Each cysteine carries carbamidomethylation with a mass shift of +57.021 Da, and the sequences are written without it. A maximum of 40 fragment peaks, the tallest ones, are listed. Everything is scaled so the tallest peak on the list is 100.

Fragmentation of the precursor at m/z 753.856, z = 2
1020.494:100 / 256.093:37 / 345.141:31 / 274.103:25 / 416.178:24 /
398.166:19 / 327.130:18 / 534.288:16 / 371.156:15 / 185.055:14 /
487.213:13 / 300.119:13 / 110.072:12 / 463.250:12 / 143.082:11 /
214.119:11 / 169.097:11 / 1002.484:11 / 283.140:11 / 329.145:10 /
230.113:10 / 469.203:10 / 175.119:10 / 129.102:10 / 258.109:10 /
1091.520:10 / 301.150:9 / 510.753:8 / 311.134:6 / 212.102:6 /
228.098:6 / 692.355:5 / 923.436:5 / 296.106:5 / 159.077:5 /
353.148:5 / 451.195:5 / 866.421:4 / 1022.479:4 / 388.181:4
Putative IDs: {"DSAAAAPGSSSAAGSATK": "99%"}
Modifications: none; Formula: C59H99N19O27; Theoretical neutral mass: 1505.6958 Da; Intensity explained: 82%; Bonds covered: 9 of 17; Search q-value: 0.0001; Organism: Neurospora crassa; Order not fixed by the main ion series: D1-A3, S11-A12, G14-K18
Ions assigned:
| m/z | ion |
|---|---|
| 129.102 | y1-H2O |
| 143.082 | int AA |
| 159.077 | int SA |
| 169.097 | int AP |
| 185.055 | b2-H2O |
| 212.102 | int SAA-H2O |
| 214.119 | int AAA |
| 230.113 | int SAA |
| 256.093 | b3-H2O |
| 274.103 | b3 |
| 301.150 | int SAAA |
| 327.130 | b4-H2O |
| 329.145 | int PGSS |
| 345.141 | b4 |
| 388.181 | a5 |
| 398.166 | b5-H2O |
| 416.178 | b5 |
| 463.250 | y5 |
| 469.203 | b6-H2O |
| 487.213 | b6 |
| 510.753 | y12²⁺ |
| 534.288 | y6 |
| 692.355 | y8 |
| 866.421 | y10 |
| 923.436 | y11 |
| 1002.484 | y12-H2O |
| 1020.494 | y12 |
| 1091.520 | y13 |

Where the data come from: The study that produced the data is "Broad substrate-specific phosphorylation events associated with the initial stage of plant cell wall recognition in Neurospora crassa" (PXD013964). The sample comes from Neurospora crassa. Sample conditions: strain: FGSC 2489; genotype: wild type; medium: Vogel's salts, pre-grown on 2% sucrose; treatment: glucomannodextrins; dose: 2 mM; time: 2 minute. Proteolytic enzyme: trypsin. Instrument = Q Exactive.